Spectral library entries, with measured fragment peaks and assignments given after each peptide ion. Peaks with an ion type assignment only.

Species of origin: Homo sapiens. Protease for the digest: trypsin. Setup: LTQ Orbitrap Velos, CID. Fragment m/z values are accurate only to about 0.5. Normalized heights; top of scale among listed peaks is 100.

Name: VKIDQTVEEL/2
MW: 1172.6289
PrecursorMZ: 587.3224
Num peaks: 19
228.04 7 b2
242.96 19 y2-H2O
261.00 7 y2
341.13 4 b3
372.08 16 y3-H2O
390.06 25 y3
456.17 12 b4
489.14 7 y4
521.67 100 b9^2
567.21 21 b5-NH3
572.20 4 y5-H2O
578.21 57 prec-H2O^2
685.28 10 b6
718.29 6 y6
784.38 64 b7
833.25 4 y7
913.43 48 b8
946.35 19 y8
1042.45 46 b9
Confidence: high